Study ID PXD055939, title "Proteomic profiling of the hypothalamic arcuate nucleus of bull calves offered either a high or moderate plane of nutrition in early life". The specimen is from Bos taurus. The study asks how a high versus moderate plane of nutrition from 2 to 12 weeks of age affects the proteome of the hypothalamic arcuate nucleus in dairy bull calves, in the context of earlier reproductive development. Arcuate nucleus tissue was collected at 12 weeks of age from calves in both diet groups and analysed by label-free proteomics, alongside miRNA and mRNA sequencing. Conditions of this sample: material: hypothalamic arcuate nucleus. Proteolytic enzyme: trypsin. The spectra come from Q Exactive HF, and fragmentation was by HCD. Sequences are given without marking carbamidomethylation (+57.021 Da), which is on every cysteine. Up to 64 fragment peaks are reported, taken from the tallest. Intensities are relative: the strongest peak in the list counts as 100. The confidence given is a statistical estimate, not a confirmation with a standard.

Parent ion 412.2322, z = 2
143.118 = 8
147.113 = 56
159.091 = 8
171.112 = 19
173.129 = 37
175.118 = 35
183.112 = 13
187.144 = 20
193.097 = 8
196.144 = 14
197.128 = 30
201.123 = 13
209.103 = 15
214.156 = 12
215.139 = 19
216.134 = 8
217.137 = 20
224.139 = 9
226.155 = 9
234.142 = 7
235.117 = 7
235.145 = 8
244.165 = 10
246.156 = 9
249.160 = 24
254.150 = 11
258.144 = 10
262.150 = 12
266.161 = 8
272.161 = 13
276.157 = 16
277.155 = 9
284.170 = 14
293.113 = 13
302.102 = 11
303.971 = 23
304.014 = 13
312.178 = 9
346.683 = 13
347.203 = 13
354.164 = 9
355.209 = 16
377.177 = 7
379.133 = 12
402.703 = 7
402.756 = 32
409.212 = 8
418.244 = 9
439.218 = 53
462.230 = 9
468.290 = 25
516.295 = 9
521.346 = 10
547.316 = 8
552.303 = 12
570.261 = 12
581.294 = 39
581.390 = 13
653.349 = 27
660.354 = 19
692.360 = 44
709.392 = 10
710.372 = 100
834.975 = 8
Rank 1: LGTIYEK
Confidence: 99%
Modifications: none; Intensity explained: 35%; Bond coverage: 6 of 6; Order not fixed by the main ion series: none
Fragment matches: [(143.118, "a2"), (147.113, "y1"), (171.112, "b2"), (244.165, "a3"), (254.150, "b3-H2O"), (258.144, "y2-H2O"), (272.161, "b3"), (276.157, "y2"), (346.683, "y6-H2O 2+"), (439.218, "y3"), (552.303, "y4"), (653.349, "y5"), (692.360, "y6-H2O"), (710.372, "y6")]